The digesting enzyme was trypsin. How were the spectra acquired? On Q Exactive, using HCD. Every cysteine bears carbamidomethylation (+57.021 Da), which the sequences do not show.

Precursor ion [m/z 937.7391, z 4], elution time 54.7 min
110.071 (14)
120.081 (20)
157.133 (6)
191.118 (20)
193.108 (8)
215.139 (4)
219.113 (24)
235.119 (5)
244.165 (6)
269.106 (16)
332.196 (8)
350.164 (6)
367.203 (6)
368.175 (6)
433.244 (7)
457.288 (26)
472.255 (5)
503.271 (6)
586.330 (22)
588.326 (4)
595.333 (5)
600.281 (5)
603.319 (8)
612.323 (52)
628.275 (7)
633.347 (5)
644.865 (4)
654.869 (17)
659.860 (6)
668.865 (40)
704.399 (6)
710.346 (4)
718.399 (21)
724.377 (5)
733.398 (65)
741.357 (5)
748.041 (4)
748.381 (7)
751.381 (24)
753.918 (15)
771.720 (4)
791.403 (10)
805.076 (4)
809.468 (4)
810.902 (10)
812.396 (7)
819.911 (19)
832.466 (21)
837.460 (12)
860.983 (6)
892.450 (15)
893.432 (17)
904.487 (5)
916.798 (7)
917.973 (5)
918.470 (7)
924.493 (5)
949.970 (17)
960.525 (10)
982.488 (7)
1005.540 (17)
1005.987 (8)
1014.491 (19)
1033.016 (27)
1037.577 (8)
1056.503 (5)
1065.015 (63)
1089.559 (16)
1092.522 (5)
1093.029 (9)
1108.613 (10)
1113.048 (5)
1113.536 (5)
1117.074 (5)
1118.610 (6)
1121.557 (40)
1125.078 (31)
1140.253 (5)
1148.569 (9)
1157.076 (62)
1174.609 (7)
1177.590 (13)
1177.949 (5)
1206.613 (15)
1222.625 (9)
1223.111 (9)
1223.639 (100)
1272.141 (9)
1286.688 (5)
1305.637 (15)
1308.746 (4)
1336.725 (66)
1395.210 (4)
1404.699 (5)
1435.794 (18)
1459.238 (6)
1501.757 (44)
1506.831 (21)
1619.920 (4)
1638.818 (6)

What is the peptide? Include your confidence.
AFLTGPHISLADLVAITELM[+15.9949]HPVGAGCQVFEGRPK (0.99)

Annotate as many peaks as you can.
b12+ 1223.639, b13+ 1336.725, y6+ 733.398, y19++ 1065.015, y21++ 1157.076, b12++ 612.323, y14+ 1501.757, y20++ 1121.557, b13++ 668.865, y21-CH4SO++ 1125.078, y19-CH4SO++ 1033.016, y4+ 457.288, y14++ 751.381, b2+ 219.113, y5+ 586.330, b15+ 1506.831, y7+ 832.466, b14++ 718.399, a2+ 191.118, immonium F 120.081, y18++ 1014.491, y15++ 819.911, b14+ 1435.794, y17++ 949.970, y16++ 893.432, y20-CH4SO++ 1089.559, y12+ 1305.637, y22++ 1206.613, b15++ 753.918, immonium H 110.071, b8+ 837.460, b11+ 1108.613, y15-H2O++ 810.902, y8+ 960.525, y21-NH3++ 1148.569, b10+ 1037.577, b3+ 332.196, b12-H2O++ 603.319, y18-NH3++ 1005.987, y18-CH4SO++ 982.488, y17-CH4SO++ 13C 918.470, y22-CH4SO++ 1174.609, y20+++ 13C 748.381, b4+ 433.244, b13-H2O++ 659.860, y6++ 367.203, y15+ 1638.818, y2+ 244.165, b17++ 860.983, y20-NH3++ 1113.048, y19-NH3++ 1056.503, b9+ 924.493, b7+ 724.377, y13+ 1404.699, y17-CH4SO++ 917.973, internal-PH 235.119, b5-H2O+ 472.255, y20+++ 748.041, a8+ 809.468, y21+++ 771.720, y19+++ 710.346, b16+ 1619.920, internal-LT 215.139

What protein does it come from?
Glutathione S-transferase theta-1 (GSTT1, P30711), residues 156 to 190.